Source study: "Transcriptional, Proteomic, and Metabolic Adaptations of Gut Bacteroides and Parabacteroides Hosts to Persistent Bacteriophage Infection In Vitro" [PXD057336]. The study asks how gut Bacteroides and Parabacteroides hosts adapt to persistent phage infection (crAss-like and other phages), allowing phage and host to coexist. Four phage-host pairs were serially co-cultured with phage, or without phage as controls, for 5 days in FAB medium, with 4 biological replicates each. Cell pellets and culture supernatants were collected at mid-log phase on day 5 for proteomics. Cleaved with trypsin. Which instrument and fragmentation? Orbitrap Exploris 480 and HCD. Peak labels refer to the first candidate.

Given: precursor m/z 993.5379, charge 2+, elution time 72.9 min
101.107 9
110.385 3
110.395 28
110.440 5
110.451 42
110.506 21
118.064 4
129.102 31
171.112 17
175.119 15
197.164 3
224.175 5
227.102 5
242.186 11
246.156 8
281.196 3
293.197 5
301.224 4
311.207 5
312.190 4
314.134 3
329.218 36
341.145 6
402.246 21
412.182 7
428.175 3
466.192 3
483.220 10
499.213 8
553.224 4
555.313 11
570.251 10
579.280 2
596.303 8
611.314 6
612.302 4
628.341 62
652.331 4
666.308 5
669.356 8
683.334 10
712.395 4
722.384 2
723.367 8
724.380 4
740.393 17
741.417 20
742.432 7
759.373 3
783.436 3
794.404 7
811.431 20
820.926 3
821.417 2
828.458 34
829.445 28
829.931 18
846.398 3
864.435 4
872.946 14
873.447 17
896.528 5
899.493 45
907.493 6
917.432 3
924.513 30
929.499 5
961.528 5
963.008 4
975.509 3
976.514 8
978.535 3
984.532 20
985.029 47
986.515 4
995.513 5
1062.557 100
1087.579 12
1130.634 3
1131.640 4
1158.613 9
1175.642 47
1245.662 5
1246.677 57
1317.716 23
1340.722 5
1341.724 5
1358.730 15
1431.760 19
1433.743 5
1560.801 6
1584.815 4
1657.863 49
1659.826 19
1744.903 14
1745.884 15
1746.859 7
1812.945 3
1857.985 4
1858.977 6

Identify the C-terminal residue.
Arginine (R)

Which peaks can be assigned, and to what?
- 175.12: y1
- 246.16: y2
- 402.25: y4
- 628.34: y6
- 828.46: y8
- 899.49: y9
- 1062.56: y10
- 1175.64: y11
- 1246.68: y12
- 1317.72: y13
- 1431.76: y14
- 1560.80: y15
- 1657.86: y16
- 872.95: y17^2+
- 1857.99: y18
- 242.19: b2
- 329.22: b3
- 555.31: b5
- 669.36: b6
- 740.39: b7
- 811.43: b8
- 924.51: b9
- 1087.58: b10
- 1158.61: b11
- 1358.73: b13
- 1584.82: b15
- 611.31: y6-17
- 864.44: y17-17^2+
- 224.18: b2-18
- 311.21: b3-18
- 312.19: b3-17
- 652.33: b6-17
- 722.38: b7-18
- 723.37: b7-17
- 794.40: b8-17
- 907.49: b9-17
- 1340.72: b13-18
- 101.11: a1
- 301.22: a3
- 712.40: a7
- 783.44: a8
- 984.53: parent-18^2+
- 985.03: parent-17^2+
- 171.11: int(VA)
- 227.10: int(PE)
- 314.13: int(SPE)
- 341.15: int(PEN)
- 412.18: int(PENA)
- 428.18: int(SPEN)
- 483.22: int(PENAA)
- 596.30: int(PENAAI)
- 873.45: y17^2+ M+1
- 1341.72: b13-18 M+1
- 1858.98: y18 M+1

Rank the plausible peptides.
KLSPENAAIYASLPEGVAR, probability 0.99

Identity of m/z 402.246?
The peak at m/z 402.246 is the ion y4, which here means the last 4 residues (GVAR), charge 1+.

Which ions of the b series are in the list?
b2, b3, b5, b6, b7, b8, b9, b10, b11, b13 and b15.

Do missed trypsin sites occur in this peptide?
Missed after K1; count 1.

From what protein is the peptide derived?
Pyrophosphate--fructose 6-phosphate 1-phosphotransferase (pfp, A0A414LLC1, Bacteroides intestinalis), residues 350 to 368.